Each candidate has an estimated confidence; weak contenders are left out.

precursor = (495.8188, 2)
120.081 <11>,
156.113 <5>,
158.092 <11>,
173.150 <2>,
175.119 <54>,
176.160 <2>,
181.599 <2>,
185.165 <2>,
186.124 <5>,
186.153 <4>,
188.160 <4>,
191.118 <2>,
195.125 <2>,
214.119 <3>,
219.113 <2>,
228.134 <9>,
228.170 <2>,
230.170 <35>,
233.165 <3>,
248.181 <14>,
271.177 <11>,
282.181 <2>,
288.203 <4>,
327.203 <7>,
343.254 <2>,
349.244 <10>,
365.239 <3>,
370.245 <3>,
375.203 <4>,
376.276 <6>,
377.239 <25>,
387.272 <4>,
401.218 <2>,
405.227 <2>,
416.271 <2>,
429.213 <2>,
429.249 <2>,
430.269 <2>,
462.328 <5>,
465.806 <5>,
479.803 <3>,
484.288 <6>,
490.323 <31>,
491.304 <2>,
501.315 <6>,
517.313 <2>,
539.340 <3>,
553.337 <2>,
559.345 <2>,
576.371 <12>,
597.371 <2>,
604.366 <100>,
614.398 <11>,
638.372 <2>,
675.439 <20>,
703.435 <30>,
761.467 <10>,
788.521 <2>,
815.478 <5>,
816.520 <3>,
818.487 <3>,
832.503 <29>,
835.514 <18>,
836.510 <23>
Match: [+229.1629]-LFGGVLR [probable] / [+229.1629]-FIAAALR [unlikely]
The evidence is split between these peptides.
Modifications: a TMT 6/10/11-plex tag on the N-terminus; Error: +0.6 ppm; Share of listed intensity explained: 60%; Cleavages seen: 5 of 6; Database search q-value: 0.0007; Organism: Rattus norvegicus; Precursor neutral mass: 989.623 Da
Interpreted peaks (best match):
imm(F): 120.08
y1-NH3: 158.09
y1: 175.12
internal GGV: 214.12
intact tag: 230.17
y2-NH3: 271.18
y2: 288.20
internal GGVL: 327.20
b1: 343.25
y3-NH3: 370.25
y3: 387.27
a2: 462.33
y5-NH3: 484.29
b2: 490.32
y5: 501.32
a4: 576.37
b4: 604.37
a5: 675.44
b5: 703.44
a6: 788.52
b6: 816.52

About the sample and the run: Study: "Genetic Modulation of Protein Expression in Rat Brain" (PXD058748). Sample organism: Rattus norvegicus. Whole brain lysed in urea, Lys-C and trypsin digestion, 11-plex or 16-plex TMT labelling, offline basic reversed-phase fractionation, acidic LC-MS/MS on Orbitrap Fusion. The sample: material: whole brain. Protein digestion was performed with trypsin. Tandem mass spectra were obtained on Orbitrap Fusion by means of HCD fragmentation.